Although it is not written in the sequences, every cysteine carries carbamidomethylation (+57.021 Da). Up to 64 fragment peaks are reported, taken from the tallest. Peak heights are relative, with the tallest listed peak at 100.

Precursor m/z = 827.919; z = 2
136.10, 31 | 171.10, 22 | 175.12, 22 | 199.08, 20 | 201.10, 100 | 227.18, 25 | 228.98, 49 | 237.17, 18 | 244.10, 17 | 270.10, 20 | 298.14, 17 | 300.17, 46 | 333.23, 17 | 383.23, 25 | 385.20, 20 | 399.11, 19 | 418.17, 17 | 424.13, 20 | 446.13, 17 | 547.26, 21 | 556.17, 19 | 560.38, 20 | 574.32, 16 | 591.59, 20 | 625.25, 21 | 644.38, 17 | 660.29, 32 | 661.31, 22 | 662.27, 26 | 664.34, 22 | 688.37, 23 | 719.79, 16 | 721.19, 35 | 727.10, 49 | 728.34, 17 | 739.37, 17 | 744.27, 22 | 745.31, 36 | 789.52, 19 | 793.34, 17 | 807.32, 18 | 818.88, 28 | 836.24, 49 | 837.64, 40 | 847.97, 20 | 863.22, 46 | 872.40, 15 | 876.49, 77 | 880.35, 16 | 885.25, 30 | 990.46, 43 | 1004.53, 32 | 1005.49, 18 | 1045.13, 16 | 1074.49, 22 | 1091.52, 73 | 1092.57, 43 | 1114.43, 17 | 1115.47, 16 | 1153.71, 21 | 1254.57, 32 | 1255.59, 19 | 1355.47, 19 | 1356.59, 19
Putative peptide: DLATYTNSEITITGR, 99%
Modifications: none | Bonds covered: 12 of 14 | From protein: Saccharopine dehydrogenase (Tery_4315, Q10WR4) | Position in protein: 21-35 | Taxon: Trichodesmium erythraeum
Assigned peaks: 201.10 [a2] | 876.49 [y8] | 1091.52 [y10] | 228.98 [b2] | 300.17 [b3] | 990.46 [y9] | 1092.57 [y10 M+1] | 660.29 [y6] | 1254.57 [y11] | 136.10 [imm. Y] | 818.88 [p-H2O(2+)] | 383.23 [b4-H2O] | 175.12 [y1] | 1074.49 [y10-NH3] | 547.26 [y5] | 1356.59 [y12 M+1] | 1355.47 [y12] | 789.52 [y7] | 1255.59 [y11 M+1] | 446.13 [y4] | 333.23 [y3]

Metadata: The specimen is from Trichodesmium erythraeum IMS101. Protease used: trypsin. Analysis was carried out on Orbitrap Fusion. Fragment m/z values are accurate only to about 0.5.